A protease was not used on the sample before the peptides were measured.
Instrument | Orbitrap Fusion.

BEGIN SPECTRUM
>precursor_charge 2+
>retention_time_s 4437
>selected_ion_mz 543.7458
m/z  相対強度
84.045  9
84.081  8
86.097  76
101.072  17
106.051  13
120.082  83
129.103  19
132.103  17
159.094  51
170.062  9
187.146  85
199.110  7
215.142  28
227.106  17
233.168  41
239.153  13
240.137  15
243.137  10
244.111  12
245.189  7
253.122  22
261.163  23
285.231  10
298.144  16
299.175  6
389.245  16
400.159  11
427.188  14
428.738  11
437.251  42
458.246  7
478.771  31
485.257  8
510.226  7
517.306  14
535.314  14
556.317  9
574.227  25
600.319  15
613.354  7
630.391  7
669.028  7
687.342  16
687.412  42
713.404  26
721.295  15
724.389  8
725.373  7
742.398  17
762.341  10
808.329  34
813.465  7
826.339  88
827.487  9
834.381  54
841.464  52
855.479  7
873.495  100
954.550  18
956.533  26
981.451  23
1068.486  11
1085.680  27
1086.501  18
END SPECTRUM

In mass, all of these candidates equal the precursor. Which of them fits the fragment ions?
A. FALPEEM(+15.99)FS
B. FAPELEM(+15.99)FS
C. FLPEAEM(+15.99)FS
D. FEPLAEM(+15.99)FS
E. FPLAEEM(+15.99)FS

Answer C: FLPEAEM(+15.99)FS.

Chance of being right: 99%
Fragment assignments:
84.045: Imm-E-H2O
86.097: Imm-L/I
106.051: y1
120.082: Imm-F
233.168: a2
253.122: y2
261.163: b2
298.144: int PEA
400.159: y3
427.188: int PEAE
574.227: int PEAEM(+15.99)
687.342: b6
721.295: int PEAEM(+15.99)F
762.341: y7-CH4SO
808.329: y7-H2O
826.339: y7
834.381: b7
981.451: b8
1086.501: precursor
Probably co-isolated: TLWGIQKEL (2+, m/z 544.31): y1 132.103, b2 215.142, y3 389.245, b4 458.246, y4 517.306, y5 630.391, y6 687.412, b7 827.487, y7 873.495, b8 956.533